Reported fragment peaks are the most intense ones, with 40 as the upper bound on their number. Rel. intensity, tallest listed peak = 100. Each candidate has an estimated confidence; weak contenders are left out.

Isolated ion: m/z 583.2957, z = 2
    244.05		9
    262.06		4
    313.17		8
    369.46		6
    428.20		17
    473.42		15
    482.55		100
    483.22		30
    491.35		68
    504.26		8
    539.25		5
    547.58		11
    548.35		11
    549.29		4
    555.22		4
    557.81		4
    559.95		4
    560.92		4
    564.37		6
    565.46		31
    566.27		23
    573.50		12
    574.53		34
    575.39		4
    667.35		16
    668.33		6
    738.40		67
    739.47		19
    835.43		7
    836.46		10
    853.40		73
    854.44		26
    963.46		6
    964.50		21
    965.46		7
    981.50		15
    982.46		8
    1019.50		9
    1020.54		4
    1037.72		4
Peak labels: 262.06 = y2 +DK | 504.26 = y4 +NK | 667.35 = y5 +Y | 738.40 = y6 +A | 853.40 = y7 +N(deam) | 981.50 = y8 +Q | 491.35 = y8²⁺ | 313.17 = b3 +AIQ | 428.20 = b4 +N(deam) | 1019.50 = b9 | 244.05 = y2-H2O | 835.43 = y7-H2O | 836.46 = y7-NH3 | 963.46 = y8-H2O | 964.50 = y8-NH3 | 574.53 = p-H2O²⁺ | 668.33 = y5 M+1 | 739.47 = y6 M+1 | 854.44 = y7 M+1 | 965.46 = y8-NH3 M+1 | 982.46 = y8 M+1 | 1020.54 = b9 M+1
Rank 1: AIQN(deam)AYNKDK (confidence 99%)
Monoisotopic mass: 1164.5775 Da
Share of listed intensity explained: 62%
Bonds covered: 7 of 9
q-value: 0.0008
Source protein: Trigger factor (tig, A0A1M6FL79)
Organism: Butyrivibrio fibrisolvens
Order taken from the database: A1-I2, N7-K8

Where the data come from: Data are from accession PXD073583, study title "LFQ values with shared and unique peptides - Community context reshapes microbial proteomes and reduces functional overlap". Recorded for this sample: medium: YCFA medium. Protease: trypsin. Precursor fragmentation: CID. MS2 resolution: low (0.5 m/z tolerance).